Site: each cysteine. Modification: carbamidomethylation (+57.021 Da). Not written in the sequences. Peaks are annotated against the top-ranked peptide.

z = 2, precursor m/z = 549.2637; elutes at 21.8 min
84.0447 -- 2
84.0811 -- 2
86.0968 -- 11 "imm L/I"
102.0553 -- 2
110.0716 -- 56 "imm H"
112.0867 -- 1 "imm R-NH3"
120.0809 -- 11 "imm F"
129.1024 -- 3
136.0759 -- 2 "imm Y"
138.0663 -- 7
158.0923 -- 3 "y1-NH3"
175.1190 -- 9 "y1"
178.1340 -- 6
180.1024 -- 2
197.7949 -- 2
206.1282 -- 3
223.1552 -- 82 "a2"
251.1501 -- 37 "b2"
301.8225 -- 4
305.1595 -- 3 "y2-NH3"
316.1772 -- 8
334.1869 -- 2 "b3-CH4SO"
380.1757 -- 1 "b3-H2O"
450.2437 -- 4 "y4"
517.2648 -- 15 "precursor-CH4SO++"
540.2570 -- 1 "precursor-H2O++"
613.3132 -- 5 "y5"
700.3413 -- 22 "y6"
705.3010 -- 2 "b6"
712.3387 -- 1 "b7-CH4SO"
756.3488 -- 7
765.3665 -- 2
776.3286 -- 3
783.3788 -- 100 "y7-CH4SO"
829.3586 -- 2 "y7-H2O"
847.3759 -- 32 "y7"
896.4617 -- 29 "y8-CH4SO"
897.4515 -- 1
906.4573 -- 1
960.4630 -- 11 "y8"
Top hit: HIM[Oxidation]SYGAFR, probability 0.99
Precursor mass error: +0.4 ppm | Cleavages seen: 7 of 8

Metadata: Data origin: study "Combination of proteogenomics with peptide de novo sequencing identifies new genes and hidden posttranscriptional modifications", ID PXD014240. The specimen is from Sordaria macrospora. Conditions of this sample: strain: R19027 (wild type); genotype: wild type; genome: PRJNA391581; material: mycelium; time: 7 days; medium: BMM liquid medium; method: trypsin digestion, pH 8. Protease: trypsin.